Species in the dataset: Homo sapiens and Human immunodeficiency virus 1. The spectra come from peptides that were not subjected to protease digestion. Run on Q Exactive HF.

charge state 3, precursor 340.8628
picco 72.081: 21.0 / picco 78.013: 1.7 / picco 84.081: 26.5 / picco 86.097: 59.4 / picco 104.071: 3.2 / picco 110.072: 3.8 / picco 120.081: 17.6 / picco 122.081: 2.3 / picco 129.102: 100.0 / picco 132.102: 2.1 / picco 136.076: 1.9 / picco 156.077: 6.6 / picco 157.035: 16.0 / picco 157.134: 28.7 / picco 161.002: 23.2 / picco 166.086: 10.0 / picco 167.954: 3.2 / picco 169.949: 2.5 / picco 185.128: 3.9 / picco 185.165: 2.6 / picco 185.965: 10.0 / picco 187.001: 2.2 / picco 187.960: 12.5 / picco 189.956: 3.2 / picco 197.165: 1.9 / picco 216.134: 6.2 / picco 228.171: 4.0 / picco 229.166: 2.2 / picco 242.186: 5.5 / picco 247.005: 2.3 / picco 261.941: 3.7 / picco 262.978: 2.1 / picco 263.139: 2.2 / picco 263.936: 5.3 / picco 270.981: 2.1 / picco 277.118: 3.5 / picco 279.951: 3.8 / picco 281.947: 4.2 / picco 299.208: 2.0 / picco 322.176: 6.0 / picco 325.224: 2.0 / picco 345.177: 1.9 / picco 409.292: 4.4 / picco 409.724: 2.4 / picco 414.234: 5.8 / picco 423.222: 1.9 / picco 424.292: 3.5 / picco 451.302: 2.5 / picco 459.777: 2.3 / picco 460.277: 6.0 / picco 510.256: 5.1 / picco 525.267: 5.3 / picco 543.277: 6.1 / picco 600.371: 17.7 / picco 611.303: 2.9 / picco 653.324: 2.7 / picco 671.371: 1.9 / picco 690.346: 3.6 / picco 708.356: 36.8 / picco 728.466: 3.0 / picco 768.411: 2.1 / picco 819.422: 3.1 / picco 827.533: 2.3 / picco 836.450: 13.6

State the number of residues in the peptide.
Number of residues: 9.

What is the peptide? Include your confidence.
AIKPTSKEF (99%)

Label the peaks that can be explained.
84.081 immonium K-17; 86.097 immonium L/I; 120.081 immonium F; 157.134 a2; 166.086 y1; 185.128 b2; 277.118 y2-18; 345.177 internal SKE; 409.724 y7-18^2; 414.234 internal KPTS; 423.222 y3; 510.256 y4; 543.277 internal PTSKE; 611.303 y5; 690.346 y6-18; 708.356 y6; 819.422 y7-17; 836.450 y7

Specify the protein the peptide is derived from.
Death-inducer obliterator 1 (DIDO1, Q9BTC0, Homo sapiens), residues 15 to 23.

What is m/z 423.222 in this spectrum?
The annotation at m/z 423.222 is y3, which stands for the last 3 residues (KEF), charge 1+.

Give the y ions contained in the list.
y1, y3, y4, y5, y6 and y7.